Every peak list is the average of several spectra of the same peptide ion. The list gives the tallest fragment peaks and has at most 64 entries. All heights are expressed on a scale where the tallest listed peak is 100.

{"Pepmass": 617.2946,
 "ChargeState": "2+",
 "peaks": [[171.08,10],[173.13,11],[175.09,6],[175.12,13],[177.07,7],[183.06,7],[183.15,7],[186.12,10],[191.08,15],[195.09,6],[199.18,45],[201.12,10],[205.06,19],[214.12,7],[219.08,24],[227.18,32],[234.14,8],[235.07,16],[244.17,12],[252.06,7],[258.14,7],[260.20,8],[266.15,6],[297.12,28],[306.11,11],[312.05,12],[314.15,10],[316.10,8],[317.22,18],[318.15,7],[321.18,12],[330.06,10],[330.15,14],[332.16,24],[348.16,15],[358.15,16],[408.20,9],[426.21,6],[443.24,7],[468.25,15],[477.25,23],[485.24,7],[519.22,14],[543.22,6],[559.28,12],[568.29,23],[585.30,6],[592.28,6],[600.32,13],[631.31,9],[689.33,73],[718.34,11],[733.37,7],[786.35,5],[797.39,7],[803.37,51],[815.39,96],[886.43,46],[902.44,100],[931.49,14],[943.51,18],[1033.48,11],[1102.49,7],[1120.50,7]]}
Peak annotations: [(234.14, "y2"), (321.18, "y3"), (468.25, "y4"), (631.31, "y5"), (718.34, "y6"), (815.39, "y7"), (408.20, "y7++"), (886.43, "y8"), (1120.50, "y10"), (201.12, "b2"), (348.16, "b3"), (797.39, "y7-H2O"), (1102.49, "y10-H2O"), (330.15, "b3-H2O"), (173.13, "a2"), (585.30, "p-CH4SO++"), (306.11, "int SM(+15.99)A")]
Candidates, best first:
1. LSM(+15.99)APSYFSSK, 0.99
Modified residues: oxidation on M3
Monoisotopic mass: 1232.5747 Da
Matched intensity: 27%
Backbone bonds with an ion: 9 of 10
Species: Escherichia coli
Residues the ladder does not order: S10-K11

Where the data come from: Taxonomy: Escherichia coli. The fragmentation method was HCD.